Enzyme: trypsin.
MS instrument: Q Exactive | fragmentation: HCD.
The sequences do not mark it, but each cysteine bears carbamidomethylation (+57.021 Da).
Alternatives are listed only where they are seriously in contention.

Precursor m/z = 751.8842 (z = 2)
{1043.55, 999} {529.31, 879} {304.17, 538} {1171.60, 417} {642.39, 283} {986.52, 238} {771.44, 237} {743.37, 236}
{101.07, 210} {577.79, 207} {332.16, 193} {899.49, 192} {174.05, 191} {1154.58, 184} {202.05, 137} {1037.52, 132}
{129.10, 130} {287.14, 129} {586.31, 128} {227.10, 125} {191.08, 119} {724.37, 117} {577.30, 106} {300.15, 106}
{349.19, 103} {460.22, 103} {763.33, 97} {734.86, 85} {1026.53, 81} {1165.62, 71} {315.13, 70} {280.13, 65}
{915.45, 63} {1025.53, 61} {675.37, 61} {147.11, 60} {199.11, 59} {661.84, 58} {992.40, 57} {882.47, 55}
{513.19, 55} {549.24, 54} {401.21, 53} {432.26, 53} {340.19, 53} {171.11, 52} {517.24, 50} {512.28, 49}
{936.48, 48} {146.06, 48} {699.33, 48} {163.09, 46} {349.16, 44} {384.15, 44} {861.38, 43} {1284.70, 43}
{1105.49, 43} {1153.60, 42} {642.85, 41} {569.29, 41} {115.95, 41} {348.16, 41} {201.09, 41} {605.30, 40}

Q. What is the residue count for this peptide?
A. Residues: 12.

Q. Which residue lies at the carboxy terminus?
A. K, that is, lysine.

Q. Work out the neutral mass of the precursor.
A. With 1.00728 as the proton mass, (m/z − 1.00728) × 2 = 1501.754 Da.

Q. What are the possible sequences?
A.
  W[Dioxidation]LQGSQELPREK | high

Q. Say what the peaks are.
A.
  101.07 imm(Q)
  129.10 y1-H2O
  147.11 y1
  191.08 a1
  304.17 a2
  332.16 b2
  340.19 int. ELP
  432.26 y3
  460.22 b3
  512.28 y4-NH3
  517.24 b4
  529.31 y4
  577.30 y10-H2O^2+
  577.79 y10-NH3^2+
  586.31 y10^2+
  605.30 b10-H2O^2+
  642.39 y5
  642.85 y11^2+
  743.37 precursor-NH3^2+
  771.44 y6
  861.38 b7
  882.47 y7-NH3
  899.49 y7
  986.52 y8
  1025.53 y9-H2O
  1026.53 y9-NH3
  1043.55 y9
  1153.60 y10-H2O
  1154.58 y10-NH3
  1171.60 y10
  1284.70 y11

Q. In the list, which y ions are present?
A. y1, y3, y4, y5, y6, y7, y8, y9, y10 and y11.

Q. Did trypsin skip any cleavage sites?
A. 1, namely after R10.